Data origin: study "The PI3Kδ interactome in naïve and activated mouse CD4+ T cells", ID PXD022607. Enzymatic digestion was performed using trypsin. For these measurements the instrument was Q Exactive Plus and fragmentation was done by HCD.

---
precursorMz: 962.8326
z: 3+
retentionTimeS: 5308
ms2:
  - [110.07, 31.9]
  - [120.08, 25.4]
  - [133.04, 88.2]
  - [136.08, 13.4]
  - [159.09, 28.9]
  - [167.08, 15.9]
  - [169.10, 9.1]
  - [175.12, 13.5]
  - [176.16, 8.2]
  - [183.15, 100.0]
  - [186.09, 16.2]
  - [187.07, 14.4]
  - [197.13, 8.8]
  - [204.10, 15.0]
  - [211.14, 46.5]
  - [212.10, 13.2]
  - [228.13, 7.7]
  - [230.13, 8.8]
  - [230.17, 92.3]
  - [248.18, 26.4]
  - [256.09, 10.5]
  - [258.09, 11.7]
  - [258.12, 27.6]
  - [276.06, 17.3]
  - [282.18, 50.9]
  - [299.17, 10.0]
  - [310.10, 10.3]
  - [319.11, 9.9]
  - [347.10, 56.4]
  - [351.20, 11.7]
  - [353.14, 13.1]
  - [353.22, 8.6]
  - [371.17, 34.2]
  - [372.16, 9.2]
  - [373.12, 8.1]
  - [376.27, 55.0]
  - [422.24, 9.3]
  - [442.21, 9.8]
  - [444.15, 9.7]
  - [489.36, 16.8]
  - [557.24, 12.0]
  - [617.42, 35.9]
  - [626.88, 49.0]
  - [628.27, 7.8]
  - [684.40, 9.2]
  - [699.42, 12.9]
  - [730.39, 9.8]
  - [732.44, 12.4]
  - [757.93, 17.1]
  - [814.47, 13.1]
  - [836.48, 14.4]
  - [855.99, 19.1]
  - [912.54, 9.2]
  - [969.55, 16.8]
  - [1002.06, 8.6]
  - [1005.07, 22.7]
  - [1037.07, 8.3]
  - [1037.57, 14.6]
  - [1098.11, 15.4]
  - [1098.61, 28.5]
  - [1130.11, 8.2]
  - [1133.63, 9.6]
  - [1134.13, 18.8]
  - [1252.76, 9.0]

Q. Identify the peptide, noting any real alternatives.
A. {"ADC[Carbamidomethyl]PIAWANLM[Oxidation]LFDYK[TMT6plex]DQLK[TMT6plex]": "98%"}

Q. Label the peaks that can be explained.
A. 230.17 -> whole tag; 133.04 -> imm. C(cam); 347.10 -> b3; 376.27 -> y1; 282.18 -> int. PIA; 626.88 -> y6 2+; 617.42 -> y3; 371.17 -> int. C[Carbamidomethyl]PI; 159.09 -> imm. W; 1098.61 -> y14-CH4SO 2+ iso1; 120.08 -> imm. F; 1005.07 -> y13-CH4SO 2+; 757.93 -> y8 2+; 489.36 -> y2; 1098.11 -> y14-CH4SO 2+; 1037.57 -> y13 2+ iso1; 187.07 -> b2; 136.08 -> imm. Y; 814.47 -> y9 2+; 732.44 -> y4; 557.24 -> b5; 299.17 -> int. ANL; 319.11 -> a3; 442.21 -> int. C[Carbamidomethyl]PIA; 444.15 -> b4; 372.16 -> int. WAN; 684.40 -> y7 2+; 1252.76 -> y6; 1037.07 -> y13 2+; 1130.11 -> y14 2+; 373.12 -> int. DC[Carbamidomethyl]P; 628.27 -> b6

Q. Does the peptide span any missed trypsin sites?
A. The number of missed sites is 1: after K16.

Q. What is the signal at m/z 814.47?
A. What appears at m/z 814.47 is y9 2+, namely the last 9 residues (LFDYKDQLK), charge 2+.